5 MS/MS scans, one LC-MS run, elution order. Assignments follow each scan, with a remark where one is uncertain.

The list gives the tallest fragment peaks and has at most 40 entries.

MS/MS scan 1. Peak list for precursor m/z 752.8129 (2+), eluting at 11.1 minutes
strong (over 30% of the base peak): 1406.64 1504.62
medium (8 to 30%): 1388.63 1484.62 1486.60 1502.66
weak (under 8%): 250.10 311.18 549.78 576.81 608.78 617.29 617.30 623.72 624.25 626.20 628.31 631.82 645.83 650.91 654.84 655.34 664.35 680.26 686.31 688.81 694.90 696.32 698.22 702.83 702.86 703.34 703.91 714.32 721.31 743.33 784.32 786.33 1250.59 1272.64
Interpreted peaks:
784.32  y7+
1250.59  y11+
721.31  b6+
576.81  y11-H3PO4++
617.29  y11-NH3++
1504.62  parent+
Match: SS(+79.97)PVNRPSS(+79.97)ATNK
Confidence: 20%
Next best: SS(+79.97)PVNRPSSAT(+79.97)NK - 15%; SS(+79.97)PVNRPS(+79.97)SATNK - 10%; S(+79.97)SPVNRPSS(+79.97)ATNK - 5%

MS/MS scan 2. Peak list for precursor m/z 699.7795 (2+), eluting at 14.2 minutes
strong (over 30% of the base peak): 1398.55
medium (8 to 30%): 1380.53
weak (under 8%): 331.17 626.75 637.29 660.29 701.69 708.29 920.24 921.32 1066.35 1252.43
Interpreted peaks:
921.32  y7+
708.29  b6+
1066.35  b8+
1252.43  b10+
331.17  b3-H2O+
1398.55  parent+
Match: KGYEDDDY(+79.97)VSK
Confidence: 90%

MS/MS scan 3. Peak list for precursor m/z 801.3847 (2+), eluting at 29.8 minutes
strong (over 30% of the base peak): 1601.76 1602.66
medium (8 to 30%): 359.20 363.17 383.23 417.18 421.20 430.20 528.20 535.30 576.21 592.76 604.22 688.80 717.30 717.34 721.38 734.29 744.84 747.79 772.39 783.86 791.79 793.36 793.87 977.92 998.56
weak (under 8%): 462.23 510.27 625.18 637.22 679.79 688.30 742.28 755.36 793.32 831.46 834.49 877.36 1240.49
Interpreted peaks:
604.22  y4+
717.30  y5+
688.30  y11++
744.84  y12++
772.39  b7+
998.56  b9+
592.76  y9-NH3++
679.79  y11-NH3++
383.23  b4-H2O+
755.36  b7-NH3+
1601.76  parent+
688.80  y11++ M+1
Match: IISSNQELIY(+79.97)EGR
Confidence: 90%

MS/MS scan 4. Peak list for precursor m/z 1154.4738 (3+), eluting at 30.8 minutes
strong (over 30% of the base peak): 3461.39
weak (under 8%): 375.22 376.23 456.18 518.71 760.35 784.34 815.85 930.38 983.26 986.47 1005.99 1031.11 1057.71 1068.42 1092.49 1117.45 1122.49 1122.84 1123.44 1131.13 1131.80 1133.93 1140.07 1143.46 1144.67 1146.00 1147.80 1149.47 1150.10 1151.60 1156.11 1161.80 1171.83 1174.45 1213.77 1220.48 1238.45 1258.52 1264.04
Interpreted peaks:
375.22  y3+
784.34  y6+
1238.45  y22++
986.47  b8+
1068.42  b19++
Match: FRENPDQVEPEDGSDVS(+79.97)PGPNSEDS(+79.97)IEEVK
Confidence: 45%
Next best: FRENPDQVEPEDGS(+79.97)DVSPGPNSEDS(+79.97)IEEVK - 10%

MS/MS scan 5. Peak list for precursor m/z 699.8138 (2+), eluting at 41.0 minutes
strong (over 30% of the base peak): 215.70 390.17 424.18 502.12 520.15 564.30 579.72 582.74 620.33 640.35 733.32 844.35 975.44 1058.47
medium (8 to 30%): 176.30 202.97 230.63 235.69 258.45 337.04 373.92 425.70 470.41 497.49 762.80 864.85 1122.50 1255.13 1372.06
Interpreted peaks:
733.32  y5+
975.44  y7+
424.18  b3+
844.35  y6-H2O+
390.17  int M(+15.99)IE
502.12  int EEY(+79.97)
Match: YLM(+15.99)IEEY(+79.97)LTK
Confidence: 60%

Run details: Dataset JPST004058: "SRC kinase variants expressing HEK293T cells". Sample from Homo sapiens. Recorded for this sample: strain: HEK293T; material: cell lysate; extract: TiO2 phosphopeptide enrichment. Cleavage enzyme: trypsin.